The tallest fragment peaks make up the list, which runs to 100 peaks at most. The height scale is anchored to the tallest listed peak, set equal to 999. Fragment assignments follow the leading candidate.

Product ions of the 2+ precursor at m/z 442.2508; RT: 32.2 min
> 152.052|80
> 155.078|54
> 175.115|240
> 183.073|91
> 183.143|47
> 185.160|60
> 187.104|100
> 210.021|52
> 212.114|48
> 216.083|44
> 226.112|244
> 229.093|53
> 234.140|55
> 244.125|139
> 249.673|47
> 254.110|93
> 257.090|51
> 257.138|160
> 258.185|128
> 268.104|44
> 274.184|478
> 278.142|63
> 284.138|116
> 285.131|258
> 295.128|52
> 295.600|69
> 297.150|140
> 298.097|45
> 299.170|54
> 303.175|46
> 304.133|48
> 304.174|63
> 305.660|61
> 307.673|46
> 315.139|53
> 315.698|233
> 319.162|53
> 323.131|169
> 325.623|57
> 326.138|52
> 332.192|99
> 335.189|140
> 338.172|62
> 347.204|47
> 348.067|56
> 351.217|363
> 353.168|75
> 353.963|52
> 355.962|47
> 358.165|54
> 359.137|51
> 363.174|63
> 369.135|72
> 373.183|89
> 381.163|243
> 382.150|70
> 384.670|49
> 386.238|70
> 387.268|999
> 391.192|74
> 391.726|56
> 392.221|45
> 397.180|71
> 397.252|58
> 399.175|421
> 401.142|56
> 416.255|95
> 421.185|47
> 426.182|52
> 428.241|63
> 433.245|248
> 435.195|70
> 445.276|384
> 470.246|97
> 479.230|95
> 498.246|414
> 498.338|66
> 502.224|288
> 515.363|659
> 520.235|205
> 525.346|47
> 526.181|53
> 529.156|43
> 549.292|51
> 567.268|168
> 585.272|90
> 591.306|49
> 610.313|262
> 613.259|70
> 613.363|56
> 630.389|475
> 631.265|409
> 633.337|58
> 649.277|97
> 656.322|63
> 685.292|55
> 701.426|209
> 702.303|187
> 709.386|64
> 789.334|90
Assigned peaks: y3 387.268 | y4 515.363 | y2 274.184 | y5 630.389 | y6++ 351.217 | b6 610.313 | precursor-H2O++ 433.245 | y1 175.115 | y5++ 315.698 | y6 701.426 | b6-NH3++ 297.150 | y4++ 258.185 | b3 254.110 | b2 183.073 | b4 369.135 | y4-NH3 498.338 | b7 709.386 | b6++ 305.660 | y5-NH3 613.363 | a2 155.078 | y4-NH3++ 249.673
Leading candidate: [Gln->pyro-Glu]-QAADKIVR
Estimated confidence: 99%
Chemical formula: C38H66N12O12
Calculated monoisotopic mass: 882.4923 Da
Precursor error: -6.0 ppm
Cleavages seen: 6 of 7
Species: Pseudomonas phage
Residues the ladder does not order: Q1-A2

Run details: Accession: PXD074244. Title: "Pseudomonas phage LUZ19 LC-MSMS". The sample under study is from Pseudomonas phage LUZ19. For digestion, trypsin was used. These spectra were measured on impact II.